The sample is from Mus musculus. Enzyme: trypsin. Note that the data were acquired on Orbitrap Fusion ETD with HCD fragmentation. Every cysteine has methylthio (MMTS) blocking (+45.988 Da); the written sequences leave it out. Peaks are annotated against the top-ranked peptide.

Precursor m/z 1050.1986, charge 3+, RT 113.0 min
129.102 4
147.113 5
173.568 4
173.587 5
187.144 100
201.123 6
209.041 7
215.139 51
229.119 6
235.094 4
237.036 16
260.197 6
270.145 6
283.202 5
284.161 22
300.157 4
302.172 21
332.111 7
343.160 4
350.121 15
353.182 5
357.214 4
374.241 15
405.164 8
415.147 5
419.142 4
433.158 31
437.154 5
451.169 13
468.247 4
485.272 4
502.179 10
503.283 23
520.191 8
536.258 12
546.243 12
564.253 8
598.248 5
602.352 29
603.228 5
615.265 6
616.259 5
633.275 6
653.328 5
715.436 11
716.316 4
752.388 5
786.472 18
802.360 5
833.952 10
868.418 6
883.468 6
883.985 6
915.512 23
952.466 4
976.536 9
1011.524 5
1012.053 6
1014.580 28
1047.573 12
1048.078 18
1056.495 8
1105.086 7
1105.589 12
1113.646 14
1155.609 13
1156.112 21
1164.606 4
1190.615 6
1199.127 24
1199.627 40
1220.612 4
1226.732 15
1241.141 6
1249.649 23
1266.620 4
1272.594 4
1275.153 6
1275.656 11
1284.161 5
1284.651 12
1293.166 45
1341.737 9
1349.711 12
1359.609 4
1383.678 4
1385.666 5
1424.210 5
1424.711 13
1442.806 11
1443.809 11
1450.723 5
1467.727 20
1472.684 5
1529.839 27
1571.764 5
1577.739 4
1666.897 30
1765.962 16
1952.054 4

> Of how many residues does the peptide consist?
Peptide length = 30 residues.

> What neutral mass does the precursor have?
The value is 3147.574 Da, the product of (m/z − 1.00728) and 3.

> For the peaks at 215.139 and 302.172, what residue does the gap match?
A gap of 87.033 fits serine (S), residue mass 87.032.

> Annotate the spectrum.
147.113 → y1 +K
260.197 → y2 +L
374.241 → y3 +N
503.283 → y4 +E
602.352 → y5 +V
715.436 → y6 +I
786.472 → y7 +A
915.512 → y8 +E
1014.580 → y9 +V
1113.646 → y10 +V
1226.732 → y11 +L
1442.806 → y13 +TD
1529.839 → y14 +S
1666.897 → y15 +H
833.952 → y15(2+)
1765.962 → y16 +V
1952.054 → y18 +SV
976.536 → y18(2+)
1012.053 → y19(2+) +A
1047.573 → y20(2+) +A
1105.086 → y21(2+) +D
1155.609 → y22(2+) +T
1199.127 → y23(2+) +S
1249.649 → y24(2+) +T
1293.166 → y25(2+) +S
1349.711 → y26(2+) +L
1424.210 → y27(2+) +C
1467.727 → y28(2+) +S
215.139 → b2 +TL
302.172 → b3 +S
451.169 → b4 +C
564.253 → b5 +L
129.102 → y1-18
357.214 → y3-17
485.272 → y4-18
1190.615 → y23-17(2+)
1241.141 → y24-17(2+)
1284.161 → y25-18(2+)
1284.651 → y25-17(2+)
284.161 → b3-18
433.158 → b4-18
546.243 → b5-18
633.275 → b6-18
187.144 → a2
536.258 → a5
201.123 → internal LS
209.041 → internal SC-28
229.119 → internal DL
237.036 → internal SC
300.157 → internal VEA
332.111 → internal LSC-18
343.160 → internal VEN
350.121 → internal LSC
405.164 → internal TSTD
437.154 → internal SCLS
1048.078 → y20(2+) 13C
1105.589 → y21(2+) 13C
1156.112 → y22(2+) 13C
1199.627 → y23(2+) 13C
1424.711 → y27(2+) 13C
1443.809 → y13 13C

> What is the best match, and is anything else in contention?
TLSCLSTSTDAASVVHSTDLVVEAIVENLK
Confidence in the match: near certain

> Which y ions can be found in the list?
y1, y2, y3, y4, y5, y6, y7, y8, y9, y10, y11, y13, y14, y15, y16, y18, y19, y20, y21, y22, y23, y24, y25, y26, y27 and y28.

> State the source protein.
Hydroxyacyl-coenzyme A dehydrogenase, mitochondrial (Hadh, Q61425), residues 96 to 125.